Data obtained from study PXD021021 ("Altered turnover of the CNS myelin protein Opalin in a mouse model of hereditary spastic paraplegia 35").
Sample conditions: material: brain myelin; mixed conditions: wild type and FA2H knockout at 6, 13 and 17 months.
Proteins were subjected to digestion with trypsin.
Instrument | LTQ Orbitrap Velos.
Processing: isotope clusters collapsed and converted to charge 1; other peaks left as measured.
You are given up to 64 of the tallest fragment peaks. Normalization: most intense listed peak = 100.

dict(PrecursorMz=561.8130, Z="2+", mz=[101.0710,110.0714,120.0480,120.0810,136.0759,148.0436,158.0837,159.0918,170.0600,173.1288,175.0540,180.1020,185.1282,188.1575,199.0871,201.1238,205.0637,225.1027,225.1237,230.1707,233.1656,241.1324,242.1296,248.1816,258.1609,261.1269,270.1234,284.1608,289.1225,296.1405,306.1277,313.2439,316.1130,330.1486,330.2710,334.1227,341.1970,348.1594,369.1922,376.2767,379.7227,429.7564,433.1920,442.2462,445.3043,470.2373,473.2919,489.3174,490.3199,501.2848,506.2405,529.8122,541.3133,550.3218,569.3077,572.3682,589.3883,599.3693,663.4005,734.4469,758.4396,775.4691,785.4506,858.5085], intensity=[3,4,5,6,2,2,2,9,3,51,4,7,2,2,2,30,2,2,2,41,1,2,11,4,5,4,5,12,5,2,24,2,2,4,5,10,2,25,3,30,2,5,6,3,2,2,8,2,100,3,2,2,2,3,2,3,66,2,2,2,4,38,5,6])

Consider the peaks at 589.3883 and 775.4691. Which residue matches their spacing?
The spacing comes out at 186.0808. That corresponds to tryptophan (W), residue mass 186.0793.

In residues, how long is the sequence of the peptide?
7 residues in total.

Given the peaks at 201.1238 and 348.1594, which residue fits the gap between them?
The difference is 147.0356, which corresponds to methionine (M) with oxidation, residue mass 147.0354.

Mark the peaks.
{"y1": 376.2767, "y2": 490.3199, "y3": 589.3883, "y4": 775.4691, "b2": 201.1238, "b3": 348.1594, "y2-NH3": 473.2919, "y4-NH3": 758.4396, "y4-NH3++": 379.7227, "y5-CH4SO": 858.5085, "b3-CH4SO": 284.1608, "b3-H2O": 330.1486, "b4-CH4SO": 470.2373, "b5-CH4SO": 569.3077, "a2": 173.1288, "precursor-CH4SO++": 529.8122, "internal LM(ox)": 261.1269, "internal M(ox)W-CO": 306.1277, "internal M(ox)W": 334.1227, "internal M(ox)WV": 433.1920, "immonium W": 159.0918, "tag ion": 230.1707}

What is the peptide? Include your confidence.
  SLM(ox)WVNK(tmt) (confidence 98%)

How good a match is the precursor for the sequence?
Calculated m/z 561.8126 implies an error of +0.7 ppm.

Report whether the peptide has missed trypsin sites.
No.

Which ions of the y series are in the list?
y1, y2, y3 and y4.